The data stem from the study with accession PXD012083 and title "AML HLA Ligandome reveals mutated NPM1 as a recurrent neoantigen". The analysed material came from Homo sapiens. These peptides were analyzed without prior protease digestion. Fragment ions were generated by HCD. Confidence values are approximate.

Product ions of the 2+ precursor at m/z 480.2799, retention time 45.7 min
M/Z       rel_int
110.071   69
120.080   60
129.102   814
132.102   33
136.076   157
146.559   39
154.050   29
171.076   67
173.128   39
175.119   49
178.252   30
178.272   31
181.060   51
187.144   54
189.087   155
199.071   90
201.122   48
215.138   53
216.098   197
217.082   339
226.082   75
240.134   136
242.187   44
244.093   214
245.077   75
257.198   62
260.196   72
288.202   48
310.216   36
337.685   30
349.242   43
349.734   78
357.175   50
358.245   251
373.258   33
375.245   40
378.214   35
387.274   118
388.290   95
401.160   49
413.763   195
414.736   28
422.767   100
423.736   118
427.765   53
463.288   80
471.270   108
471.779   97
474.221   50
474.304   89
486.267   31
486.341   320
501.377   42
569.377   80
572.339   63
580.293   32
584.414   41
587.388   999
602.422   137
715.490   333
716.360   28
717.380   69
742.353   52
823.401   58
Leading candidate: DEKTVVRL [99%]
Theoretical neutral mass: 958.5447 Da
Precursor mass error: +0.5 ppm
Bonds covered: 7 of 7
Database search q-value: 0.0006
Protein match: Inhibitor of nuclear factor kappa-B kinase subunit beta (IKBKB, O14920)
Position in protein: 639-646
Precursor neutral mass: 958.545 Da
Residues the ladder does not order: none
Ions assigned:
132.10 y1
173.13 internal-TV-CO
201.12 internal-TV
217.08 a2
245.08 b2
288.20 y2
349.24 y6-H2O++
349.73 y6-NH3++
358.25 y6++
387.27 y3
413.76 y7-H2O++
414.74 b7++
422.77 y7++
471.27 prec-H2O++
474.22 b4
486.34 y4
569.38 y5-H2O
587.39 y5
715.49 y6